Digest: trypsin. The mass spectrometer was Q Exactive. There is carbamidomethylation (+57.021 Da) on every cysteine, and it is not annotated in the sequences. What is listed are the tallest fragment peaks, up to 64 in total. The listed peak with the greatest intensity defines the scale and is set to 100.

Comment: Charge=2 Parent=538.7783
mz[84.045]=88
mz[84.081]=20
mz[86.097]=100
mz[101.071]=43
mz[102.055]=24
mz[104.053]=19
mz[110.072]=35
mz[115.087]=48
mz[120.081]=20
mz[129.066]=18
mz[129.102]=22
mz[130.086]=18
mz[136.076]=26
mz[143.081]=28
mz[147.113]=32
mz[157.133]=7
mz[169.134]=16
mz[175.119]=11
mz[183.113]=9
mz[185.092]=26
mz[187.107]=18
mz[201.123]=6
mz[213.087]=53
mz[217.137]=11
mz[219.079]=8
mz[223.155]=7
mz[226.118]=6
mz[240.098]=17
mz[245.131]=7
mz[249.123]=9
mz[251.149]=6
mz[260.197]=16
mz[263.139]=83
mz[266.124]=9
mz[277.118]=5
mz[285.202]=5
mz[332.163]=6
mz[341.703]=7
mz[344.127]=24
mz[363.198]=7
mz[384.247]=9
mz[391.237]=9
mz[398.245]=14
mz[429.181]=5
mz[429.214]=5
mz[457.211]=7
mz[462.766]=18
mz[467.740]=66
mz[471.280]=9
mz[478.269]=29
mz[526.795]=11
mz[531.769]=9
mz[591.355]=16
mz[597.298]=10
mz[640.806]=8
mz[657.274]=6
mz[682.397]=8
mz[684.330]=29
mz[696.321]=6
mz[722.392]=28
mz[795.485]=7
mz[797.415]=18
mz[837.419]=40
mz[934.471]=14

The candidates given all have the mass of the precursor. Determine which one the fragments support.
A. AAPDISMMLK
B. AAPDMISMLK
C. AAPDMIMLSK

It's B: AAPDMISMLK.

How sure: confident, 99%
Fragment matches: 86.097 imm L/I, 467.740 y8^2+, 115.087 a2, 837.419 y7, 147.113 y1, 478.269 y4, 143.081 b2, 722.392 y6, 344.127 int(PDM), 129.102 y1-H2O, 84.081 imm K-NH3, 104.053 imm M, 130.086 y1-NH3, 591.355 y5, 260.197 y2, 934.471 y8, 391.237 y3, 457.211 int(PDMI), 332.163 int(MIS)